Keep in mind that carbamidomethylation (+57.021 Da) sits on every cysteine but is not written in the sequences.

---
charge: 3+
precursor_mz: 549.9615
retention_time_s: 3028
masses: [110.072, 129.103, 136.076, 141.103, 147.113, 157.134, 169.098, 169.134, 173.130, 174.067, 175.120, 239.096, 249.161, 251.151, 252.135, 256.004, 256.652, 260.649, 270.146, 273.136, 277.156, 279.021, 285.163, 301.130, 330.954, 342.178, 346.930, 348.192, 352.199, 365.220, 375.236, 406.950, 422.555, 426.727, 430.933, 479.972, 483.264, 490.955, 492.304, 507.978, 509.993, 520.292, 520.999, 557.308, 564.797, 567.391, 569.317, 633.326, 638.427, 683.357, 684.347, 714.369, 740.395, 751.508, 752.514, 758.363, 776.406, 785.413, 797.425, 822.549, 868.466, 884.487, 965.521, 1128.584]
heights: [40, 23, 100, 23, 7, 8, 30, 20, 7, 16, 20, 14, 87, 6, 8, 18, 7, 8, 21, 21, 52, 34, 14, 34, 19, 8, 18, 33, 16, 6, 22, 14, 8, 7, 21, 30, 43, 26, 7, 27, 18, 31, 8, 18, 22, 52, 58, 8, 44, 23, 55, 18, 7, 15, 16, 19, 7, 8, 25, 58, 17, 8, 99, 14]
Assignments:
m/z 175.120: y1
m/z 375.236: y3
m/z 256.652: y4²⁺
m/z 569.317: y5
m/z 285.163: y5²⁺
m/z 684.347: y6
m/z 797.425: y7
m/z 868.466: y8
m/z 965.521: y9
m/z 483.264: y9²⁺
m/z 1128.584: y10
m/z 564.797: y10²⁺
m/z 633.326: y11²⁺
m/z 740.395: y13²⁺
m/z 169.098: b2
m/z 270.146: b3
m/z 520.292: b5
m/z 260.649: b5²⁺
m/z 683.357: b6
m/z 342.178: b6²⁺
m/z 252.135: b3-H2O
m/z 365.220: b4-H2O
m/z 141.103: a2
m/z 251.151: int(IH)
m/z 273.136: int(HY-CO)
m/z 301.130: int(HY)
m/z 352.199: int(TIH)
m/z 110.072: imm H
m/z 136.076: imm Y
Best match: PATIHYPALDGHLSR (0.99)
Mods: none | Formula: C74H114N22O21 | Share of listed intensity explained: 50%

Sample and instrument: This one is from Homo sapiens. Peptide fragmentation: HCD.